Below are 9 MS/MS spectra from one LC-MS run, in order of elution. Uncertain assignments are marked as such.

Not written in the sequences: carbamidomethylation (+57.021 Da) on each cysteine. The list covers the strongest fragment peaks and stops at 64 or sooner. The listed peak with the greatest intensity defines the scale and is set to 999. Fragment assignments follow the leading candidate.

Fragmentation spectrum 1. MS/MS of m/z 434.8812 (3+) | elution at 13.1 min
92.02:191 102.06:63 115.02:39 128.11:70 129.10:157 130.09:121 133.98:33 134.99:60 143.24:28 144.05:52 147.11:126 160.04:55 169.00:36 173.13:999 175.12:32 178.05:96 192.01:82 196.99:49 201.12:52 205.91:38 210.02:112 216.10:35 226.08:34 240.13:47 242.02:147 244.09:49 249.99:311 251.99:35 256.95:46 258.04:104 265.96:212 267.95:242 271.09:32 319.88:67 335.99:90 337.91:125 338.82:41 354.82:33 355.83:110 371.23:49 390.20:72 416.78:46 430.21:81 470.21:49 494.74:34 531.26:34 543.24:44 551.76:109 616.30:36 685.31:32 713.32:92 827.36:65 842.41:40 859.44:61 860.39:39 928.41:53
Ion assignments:
m/z 147.11: y1
m/z 390.20: y3
m/z 616.30: y5
m/z 859.44: y7
m/z 430.21: y7++
m/z 494.74: y8++
m/z 551.76: y9++
m/z 201.12: b2
m/z 129.10: y1-H2O
m/z 130.09: y1-NH3
m/z 842.41: y7-NH3
m/z 543.24: y9-NH3++
m/z 173.13: a2
m/z 102.06: immonium E
Peptide matches:
#1 SLNESRPENEK - 99%
Cleavages seen: 6 of 10; Neutral mass: 1301.622 Da; Order taken from the database: S1-L2, S5-R6, P7-E8, N9-E10

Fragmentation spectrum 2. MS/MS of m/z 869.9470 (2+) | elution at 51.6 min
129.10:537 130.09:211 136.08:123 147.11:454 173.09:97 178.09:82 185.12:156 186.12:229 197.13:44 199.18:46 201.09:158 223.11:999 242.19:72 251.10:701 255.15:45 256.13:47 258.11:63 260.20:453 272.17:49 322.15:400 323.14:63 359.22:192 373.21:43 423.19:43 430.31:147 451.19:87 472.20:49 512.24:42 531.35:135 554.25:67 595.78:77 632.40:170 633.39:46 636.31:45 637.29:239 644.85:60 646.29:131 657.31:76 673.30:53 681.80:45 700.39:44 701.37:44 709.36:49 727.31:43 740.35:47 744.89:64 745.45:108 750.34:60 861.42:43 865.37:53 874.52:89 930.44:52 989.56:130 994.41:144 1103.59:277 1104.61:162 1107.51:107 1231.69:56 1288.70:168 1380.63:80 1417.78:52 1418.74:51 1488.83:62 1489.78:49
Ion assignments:
m/z 147.11: y1
m/z 260.20: y2
m/z 430.31: y4
m/z 531.35: y5
m/z 632.40: y6
m/z 874.52: y8
m/z 989.56: y9
m/z 1103.59: y10
m/z 1231.69: y11
m/z 1288.70: y12
m/z 644.85: y12++
m/z 1417.78: y13
m/z 744.89: y14++
m/z 251.10: b2
m/z 451.19: b4
m/z 636.31: b6
m/z 750.34: b7
m/z 865.37: b8
m/z 994.41: b9
m/z 1107.51: b10
m/z 554.25: b10++
m/z 1380.63: b13
m/z 740.35: b14++
m/z 129.10: y1-H2O
m/z 242.19: y2-H2O
m/z 700.39: y13-H2O++
m/z 595.78: b11-H2O++
m/z 646.29: b12-H2O++
m/z 681.80: b13-H2O++
m/z 223.11: a2
m/z 423.19: a4
m/z 861.42: prec-NH3++
m/z 173.09: internal TA
m/z 186.12: internal GK
m/z 201.09: internal AE
m/z 472.20: internal NDEL
m/z 136.08: immonium Y
Peptide matches:
#1 SYAEGKNDELTTAVIK - 99%
Cleavages seen: 14 of 15; Neutral mass: 1737.879 Da; Order taken from the database: S1-Y2

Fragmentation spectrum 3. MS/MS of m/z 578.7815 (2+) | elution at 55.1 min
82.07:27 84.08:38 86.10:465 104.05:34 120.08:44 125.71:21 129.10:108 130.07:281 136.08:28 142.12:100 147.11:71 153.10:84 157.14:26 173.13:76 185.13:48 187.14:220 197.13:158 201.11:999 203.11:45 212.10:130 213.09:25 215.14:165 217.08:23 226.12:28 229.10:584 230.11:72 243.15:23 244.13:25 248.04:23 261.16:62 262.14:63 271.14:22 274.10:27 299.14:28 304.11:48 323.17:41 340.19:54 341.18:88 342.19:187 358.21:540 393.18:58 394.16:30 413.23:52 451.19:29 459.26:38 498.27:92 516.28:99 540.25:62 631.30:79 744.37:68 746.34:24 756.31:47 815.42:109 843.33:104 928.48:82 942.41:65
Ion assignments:
m/z 147.11: y1
m/z 262.14: y2
m/z 393.18: y3
m/z 540.25: y4
m/z 942.41: y8
m/z 215.14: b2
m/z 129.10: y1-H2O
m/z 244.13: y2-H2O
m/z 197.13: b2-H2O
m/z 187.14: a2
m/z 84.08: immonium K-NH3
m/z 86.10: immonium L/I
m/z 104.05: immonium M
m/z 120.08: immonium F
Peptide matches:
#1 ITVSSEFMDK - 99%
Cleavages seen: 5 of 9; Neutral mass: 1155.548 Da; Order taken from the database: I1-T2, V3-E6

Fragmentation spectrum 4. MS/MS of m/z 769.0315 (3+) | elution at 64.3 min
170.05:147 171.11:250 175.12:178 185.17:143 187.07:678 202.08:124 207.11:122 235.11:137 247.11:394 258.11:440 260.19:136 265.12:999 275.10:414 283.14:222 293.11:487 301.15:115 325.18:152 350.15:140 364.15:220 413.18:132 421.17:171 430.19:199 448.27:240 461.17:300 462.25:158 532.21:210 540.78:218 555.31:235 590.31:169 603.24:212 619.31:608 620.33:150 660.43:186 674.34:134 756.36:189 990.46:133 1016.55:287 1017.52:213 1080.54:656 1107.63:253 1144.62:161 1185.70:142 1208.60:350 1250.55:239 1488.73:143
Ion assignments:
m/z 619.31: y5
m/z 756.36: y6
m/z 1080.54: y9
m/z 540.78: y9++
m/z 1208.60: y11
m/z 293.11: b2
m/z 301.15: y5-H2O++
m/z 1016.55: y9-CH4SO
m/z 275.10: b2-H2O
m/z 461.17: b4-H2O
m/z 532.21: b5-H2O
m/z 603.24: b6-H2O
m/z 265.12: a2
m/z 171.11: internal IG
m/z 187.07: internal GE
m/z 207.11: internal AY-CO
m/z 235.11: internal AY
m/z 325.18: internal PNL
m/z 350.15: internal HPD
m/z 421.17: internal YGEA
Peptide matches:
#1 EYGEAAAYEIGAPNLHPDLM(+15.99)K - 90%
Cleavages seen: 5 of 20; Neutral mass: 2304.073 Da; Order taken from the database: E1-Y2, G3-I10, G11-A12, P13-L15, P17-K21

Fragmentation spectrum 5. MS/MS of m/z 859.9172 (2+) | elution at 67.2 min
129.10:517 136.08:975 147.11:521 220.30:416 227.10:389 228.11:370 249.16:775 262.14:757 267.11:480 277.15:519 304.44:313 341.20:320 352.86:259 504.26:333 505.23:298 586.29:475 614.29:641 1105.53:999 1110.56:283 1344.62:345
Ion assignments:
m/z 147.11: y1
m/z 262.14: y2
m/z 504.26: y4
m/z 1105.53: y9
m/z 277.15: b2
m/z 614.29: b5
m/z 1344.62: b11
m/z 129.10: y1-H2O
m/z 249.16: a2
m/z 586.29: a5
m/z 227.10: internal PE
m/z 267.11: internal EH
m/z 136.08: immonium Y
Peptide matches:
#1 YLAEHPEIFDEIDK - 90%
Cleavages seen: 6 of 13; Neutral mass: 1717.820 Da; Order taken from the database: Y1-L2, A3-H5, P6-D10

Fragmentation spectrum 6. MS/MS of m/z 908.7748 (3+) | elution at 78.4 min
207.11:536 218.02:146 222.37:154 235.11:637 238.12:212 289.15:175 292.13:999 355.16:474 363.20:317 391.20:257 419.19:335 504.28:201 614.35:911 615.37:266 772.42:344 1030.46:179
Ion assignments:
m/z 614.35: y5
m/z 772.42: y7
m/z 235.11: b2
m/z 292.13: b3
m/z 391.20: b4
m/z 207.11: a2
m/z 363.20: a4
m/z 355.16: internal PEQ
m/z 419.19: internal PSAY
Peptide matches:
#1 AYGVPSAYIWEINTEEEGTPEQIK - 60%
Neutral mass: 2723.303 Da

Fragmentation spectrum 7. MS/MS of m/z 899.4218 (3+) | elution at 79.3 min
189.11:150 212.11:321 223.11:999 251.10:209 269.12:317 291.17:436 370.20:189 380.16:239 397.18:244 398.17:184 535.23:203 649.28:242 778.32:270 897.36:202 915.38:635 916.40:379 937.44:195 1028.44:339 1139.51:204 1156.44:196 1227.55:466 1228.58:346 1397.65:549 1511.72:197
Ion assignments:
m/z 291.17: y3
m/z 535.23: y5
m/z 649.28: y6
m/z 778.32: y7
m/z 915.38: y8
m/z 1227.55: y11
m/z 1397.65: y13
m/z 251.10: b2
m/z 897.36: y8-H2O
m/z 223.11: a2
m/z 269.12: internal PNG
m/z 397.18: internal PNGQ
Peptide matches:
#1 SYPNGQFASSFIGLAQLHENEDGSK - 90%
Cleavages seen: 8 of 24; Neutral mass: 2695.244 Da; Order taken from the database: S1-Y2, P3-I12, G13-L14, A15-L17, E21-D22, G23-K25

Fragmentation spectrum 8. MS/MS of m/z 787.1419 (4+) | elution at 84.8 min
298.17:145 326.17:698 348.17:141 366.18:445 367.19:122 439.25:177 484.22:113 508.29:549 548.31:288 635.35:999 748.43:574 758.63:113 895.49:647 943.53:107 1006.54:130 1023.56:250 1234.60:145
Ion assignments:
m/z 548.31: y5
m/z 635.35: y6
m/z 748.43: y7
m/z 895.49: y8
m/z 1023.56: y9
m/z 366.18: b3
m/z 439.25: y8-H2O++
m/z 1006.54: y9-NH3
Peptide matches:
#1 DIHPEYRPVVFMDTTTGYQFLSGSTKR - 60%
Neutral mass: 3144.538 Da

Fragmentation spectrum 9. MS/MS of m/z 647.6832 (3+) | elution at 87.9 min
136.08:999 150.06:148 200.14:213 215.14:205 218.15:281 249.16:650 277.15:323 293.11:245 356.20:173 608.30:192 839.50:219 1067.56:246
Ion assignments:
m/z 218.15: y2
m/z 1067.56: y9
m/z 277.15: b2
m/z 200.14: y2-H2O
m/z 249.16: a2
m/z 293.11: internal YE
m/z 356.20: internal IQN
m/z 136.08: immonium Y
Peptide matches:
#1 IYEIQNIVEHELLEAK - 60%
Neutral mass: 1940.028 Da

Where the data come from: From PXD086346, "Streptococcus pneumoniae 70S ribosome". Organism(s): Streptococcus pneumoniae TIGR4. Recorded for this sample: strain: TIGR4; material: purified 70S ribosome; genotype: wild type; extract: in-gel trypsin digest, three gel slices. The sample was digested using trypsin. Spectra were acquired on Q Exactive HF.